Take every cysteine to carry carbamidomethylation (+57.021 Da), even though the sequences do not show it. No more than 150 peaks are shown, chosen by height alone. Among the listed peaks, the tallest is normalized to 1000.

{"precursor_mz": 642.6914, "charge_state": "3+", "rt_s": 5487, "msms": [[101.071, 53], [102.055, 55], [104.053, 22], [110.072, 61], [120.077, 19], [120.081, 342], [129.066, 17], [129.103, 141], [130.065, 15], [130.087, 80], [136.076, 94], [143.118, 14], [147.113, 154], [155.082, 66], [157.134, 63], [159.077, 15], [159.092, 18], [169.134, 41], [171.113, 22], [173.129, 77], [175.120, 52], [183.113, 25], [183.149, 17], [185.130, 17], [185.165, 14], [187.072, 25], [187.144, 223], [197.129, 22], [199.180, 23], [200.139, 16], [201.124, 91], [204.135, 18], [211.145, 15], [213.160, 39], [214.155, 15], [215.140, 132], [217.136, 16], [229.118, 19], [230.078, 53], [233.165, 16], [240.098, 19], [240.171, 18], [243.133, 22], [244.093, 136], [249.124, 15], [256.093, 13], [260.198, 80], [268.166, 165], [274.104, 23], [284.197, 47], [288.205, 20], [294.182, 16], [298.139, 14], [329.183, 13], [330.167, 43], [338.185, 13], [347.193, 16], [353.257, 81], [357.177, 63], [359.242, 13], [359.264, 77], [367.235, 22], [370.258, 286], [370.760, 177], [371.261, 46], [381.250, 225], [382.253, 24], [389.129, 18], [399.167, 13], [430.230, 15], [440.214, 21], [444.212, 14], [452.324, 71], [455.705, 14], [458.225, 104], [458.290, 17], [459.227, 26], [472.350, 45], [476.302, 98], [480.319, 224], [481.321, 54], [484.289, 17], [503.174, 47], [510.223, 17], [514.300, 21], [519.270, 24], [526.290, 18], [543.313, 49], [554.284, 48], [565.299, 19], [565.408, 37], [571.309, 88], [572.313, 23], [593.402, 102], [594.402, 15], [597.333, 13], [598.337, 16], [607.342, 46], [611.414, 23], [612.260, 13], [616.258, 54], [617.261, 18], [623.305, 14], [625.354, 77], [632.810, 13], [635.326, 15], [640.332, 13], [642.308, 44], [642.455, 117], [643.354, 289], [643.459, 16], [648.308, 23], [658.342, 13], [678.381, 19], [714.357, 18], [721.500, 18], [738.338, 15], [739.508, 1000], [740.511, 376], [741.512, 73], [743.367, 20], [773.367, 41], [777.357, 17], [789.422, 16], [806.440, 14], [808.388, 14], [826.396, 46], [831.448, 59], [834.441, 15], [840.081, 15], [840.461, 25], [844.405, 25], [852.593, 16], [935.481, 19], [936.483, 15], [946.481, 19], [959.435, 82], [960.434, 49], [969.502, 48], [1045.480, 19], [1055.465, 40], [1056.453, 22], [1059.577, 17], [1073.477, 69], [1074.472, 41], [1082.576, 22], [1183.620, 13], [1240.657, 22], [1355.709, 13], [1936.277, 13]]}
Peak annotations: 147.113: y1; 260.198: y2; 359.264: y3; 472.350: y4; 739.508: y7; 370.258: y7(2+); 852.593: y8; 215.140: b2; 330.167: b3; 458.225: b4; 571.309: b5; 658.342: b6; 773.367: b7; 844.405: b8; 959.435: b9; 1073.477: b10; 129.103: y1-H2O; 130.087: y1-NH3; 197.129: b2-H2O; 440.214: b4-H2O; 554.284: b5-NH3; 640.332: b6-H2O; 826.396: b8-H2O; 1055.465: b10-H2O; 1056.453: b10-NH3; 187.144: a2; 430.230: a4; 543.313: a5; 1045.480: a10; 143.118: GL-CO internal; 155.082: PG internal; 159.077: DA-CO internal; 171.113: GL internal; 173.129: IS-CO internal; 183.113: IS-H2O internal; 183.149: IP-CO internal; 185.165: LV-CO internal; 187.072: DA internal; 201.124: IS internal; 211.145: IP internal; 213.160: LV internal; 229.118: LD internal; 230.078: DN internal; 244.093: DQ internal; 256.093: SDA-H2O internal; 268.166: IPG internal; 274.104: SDA internal; 284.197: GLL internal; 329.183: QIS internal; 357.177: LDQ internal; 381.250: IPGL internal; 389.129: SDAD internal; 444.212: DQIS internal; 480.319: PGLLV internal; 593.402: PGLLVL internal; 101.071: Imm-Q; 370.760: y7(2+)+i; 371.261: y7(2+)+2i; 382.253: IPGL internal+i; 459.227: b4+i; 481.321: PGLLV internal+i; 572.313: b5+i; 594.402: PGLLVL internal+i; 740.511: y7+i; 741.512: y7+2i; 960.434: b9+i; 1074.472: b10+i
Candidate sequences: {"TLDQISDADNIPGLLVLK via the M+1 peak": "90%"}
Modified residues: none
Explained intensity: 66%
Source protein: Superkiller complex protein 3 (SKIC3, Q6PGP7)
Residues: 375-392
Neutral mass: 1925.052 Da (M+1 peak)
Residues whose order the peaks leave open: T1-L2, P12-L14

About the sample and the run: Material from Homo sapiens was analysed. The sample was digested using trypsin. For these spectra the fragmentation method was HCD.